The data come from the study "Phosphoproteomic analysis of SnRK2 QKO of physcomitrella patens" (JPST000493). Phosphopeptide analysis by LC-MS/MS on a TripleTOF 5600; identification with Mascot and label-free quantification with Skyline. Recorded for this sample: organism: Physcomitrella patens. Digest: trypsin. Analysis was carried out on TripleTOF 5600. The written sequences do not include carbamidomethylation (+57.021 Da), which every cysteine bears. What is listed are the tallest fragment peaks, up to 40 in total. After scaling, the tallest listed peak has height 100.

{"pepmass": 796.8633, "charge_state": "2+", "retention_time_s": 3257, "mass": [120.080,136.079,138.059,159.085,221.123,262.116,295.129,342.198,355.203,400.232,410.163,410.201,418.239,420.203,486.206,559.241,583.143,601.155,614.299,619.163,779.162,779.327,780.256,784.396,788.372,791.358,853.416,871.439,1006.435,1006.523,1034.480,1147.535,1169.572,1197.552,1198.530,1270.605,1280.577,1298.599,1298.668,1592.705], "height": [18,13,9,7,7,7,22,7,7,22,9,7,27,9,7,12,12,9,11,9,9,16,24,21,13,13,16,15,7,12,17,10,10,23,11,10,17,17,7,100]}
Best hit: ERVNDGISYYTFE (confidence 99%)
Theoretical neutral mass: 1591.7155 Da; Precursor mass error: -2.1 ppm; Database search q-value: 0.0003; Measured neutral mass: 1591.712 Da
Fragment ions: 120.08 F immonium, 295.13 y2+, 559.24 y4+, 784.40 b7+, 853.42 b8-H2O+, 1034.48 b9+, 1197.55 b10+, 1270.61 a11+, 1280.58 b11-H2O+, 1298.60 b11+